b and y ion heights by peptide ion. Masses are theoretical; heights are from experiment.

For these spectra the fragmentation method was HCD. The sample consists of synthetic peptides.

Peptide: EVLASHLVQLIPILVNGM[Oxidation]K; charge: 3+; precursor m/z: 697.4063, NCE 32
147.113	1	y(1)
229.118	7	b(2)
342.202	2	b(3)
351.170	4	y(3)
375.711	1	b(7)++
425.245	2	b(8)++
444.255	31	y(8)++
465.213	10	y(4)
489.274	22	b(9)++
500.271	6	b(5)
545.816	8	b(10)++
564.281	10	y(5)
621.368	2	y(11)++
637.330	6	b(6)
677.365	24	y(6)
727.444	1	y(13)++
750.414	14	b(7)
790.449	7	y(7)
849.483	23	b(8)
887.502	100	y(8)
931.550	1	y(17)++
977.541	49	b(9)
1000.586	1	y(9)
1090.625	48	b(10)
1203.710	11	b(11)

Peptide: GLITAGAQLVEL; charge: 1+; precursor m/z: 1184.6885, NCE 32
171.113	53	b(2)
261.145	9	y(2)
284.197	45	b(3)
360.213	9	y(3)
385.245	75	b(4)
456.282	44	b(5)
513.303	40	b(6)
584.340	88	b(7)
601.356	21	y(5)
712.399	100	b(8)
825.483	67	b(9)
901.499	6	y(9)
924.551	17	b(10)
1053.594	8	b(11)

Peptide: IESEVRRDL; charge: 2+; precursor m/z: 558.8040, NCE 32
243.134	7	b(2)
329.703	5	y(5)++
403.230	1	y(3)
435.743	4	b(7)++
437.741	14	y(7)++
493.257	17	b(8)++
502.262	100	y(8)++
874.474	2	y(7)
1003.517	1	y(8)

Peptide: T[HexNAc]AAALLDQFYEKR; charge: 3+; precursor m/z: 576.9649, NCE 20
175.119	7	y(1)
303.214	21	y(2)
432.257	4	y(3)
435.727	5	y(6)++
549.783	8	y(8)++
606.325	15	y(9)++
641.843	29	y(10)++
677.362	100	y(11)++
712.880	6	y(12)++
742.388	6	y(5)
870.447	28	y(6)
985.474	18	y(7)
1098.558	16	y(8)
1211.642	8	y(9)

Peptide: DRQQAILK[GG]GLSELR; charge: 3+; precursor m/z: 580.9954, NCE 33
175.119	5	y(1)
264.630	4	b(4)++
272.135	2	b(2)
288.203	13	y(2)
300.148	8	b(5)++
356.690	2	b(6)++
400.194	2	b(3)
417.246	4	y(3)
458.764	17	y(7)++
504.278	21	y(4)
515.306	7	y(8)++
528.253	10	b(4)
534.301	3	b(8)++
599.290	38	b(5)
617.362	14	y(5)
674.383	100	y(6)
712.374	44	b(6)
825.458	36	b(7)
916.521	30	y(7)
1029.605	19	y(8)
1142.689	2	y(9)

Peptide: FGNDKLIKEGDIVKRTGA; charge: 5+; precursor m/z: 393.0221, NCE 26
205.097	9	b(2)
248.124	3	y(3)
266.664	9	y(5)++
316.198	21	y(6)++
349.193	6	y(10)+++
372.740	62	y(7)++
391.891	29	y(11)+++
404.225	24	y(4)
406.544	6	b(11)+++
429.586	26	y(12)+++
430.253	15	y(8)++
434.167	9	b(4)
458.764	56	y(9)++
467.280	44	y(13)+++
509.979	32	y(14)+++
523.285	100	y(10)++
532.320	74	y(5)
548.321	94	y(15)+++
562.262	9	b(5)
586.335	6	y(16)+++
587.333	97	y(11)++
609.312	12	b(11)++
631.389	24	y(6)
643.875	24	y(12)++
675.346	9	b(6)
700.417	15	y(13)++
744.473	6	y(7)
916.521	6	y(9)

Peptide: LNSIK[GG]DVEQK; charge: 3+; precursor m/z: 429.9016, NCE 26
147.113	22	y(1)
228.134	51	b(2)
252.145	4	y(4)++
275.171	26	y(2)
315.166	29	b(3)
335.698	4	b(5)++
393.211	7	b(6)++
404.214	39	y(3)
428.250	5	b(4)
430.727	52	y(6)++
487.269	21	y(7)++
503.282	37	y(4)
530.785	72	y(8)++
571.296	4	b(9)++
587.807	81	y(9)++
618.309	100	y(5)
785.415	7	b(6)
860.447	51	y(6)
973.531	7	y(7)

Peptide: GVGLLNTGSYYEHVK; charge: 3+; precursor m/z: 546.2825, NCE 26
147.113	6	y(1)
157.097	39	b(2)
214.119	18	b(3)
246.181	5	y(2)
327.203	5	b(4)
338.177	1	y(5)++
383.240	6	y(3)
419.708	3	y(6)++
440.287	1	b(5)
463.224	2	y(7)++
491.735	4	y(8)++
512.283	7	y(4)
542.259	10	y(9)++
599.280	27	y(10)++
655.822	55	y(11)++
675.346	13	y(5)
712.364	7	y(12)++
740.875	100	y(13)++
838.409	10	y(6)
925.441	12	y(7)
982.463	31	y(8)
1083.510	22	y(9)
1197.553	17	y(10)
1310.638	3	y(11)

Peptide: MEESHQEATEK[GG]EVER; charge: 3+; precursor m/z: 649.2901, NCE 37
175.119	61	y(1)
261.090	42	b(2)
304.162	28	y(2)
371.645	6	b(6)++
387.709	6	y(5)++
390.133	7	b(3)
403.230	58	y(3)
436.166	6	b(7)++
477.165	3	b(4)
502.754	2	y(7)++
532.273	100	y(4)
614.224	17	b(5)
735.353	21	y(11)++
742.282	24	b(6)
774.410	78	y(5)
778.869	10	y(12)++
843.390	9	y(13)++
871.325	28	b(7)
903.453	52	y(6)
907.911	12	y(14)++
942.362	17	b(8)
1004.501	53	y(7)
1043.410	5	b(9)
1075.538	47	y(8)
1172.452	6	b(10)
1204.580	49	y(9)
1332.639	40	y(10)

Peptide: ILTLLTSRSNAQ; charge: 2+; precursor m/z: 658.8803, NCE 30
227.175	34	b(2)
328.223	43	b(3)
438.730	6	y(8)++
441.307	22	b(4)
545.796	5	y(10)++
554.391	7	b(5)
575.290	20	y(5)
585.846	13	b(11)++
602.338	6	y(11)++
662.322	45	y(6)
763.369	100	y(7)
876.453	71	y(8)
989.537	25	y(9)
1090.585	48	y(10)
1203.669	5	y(11)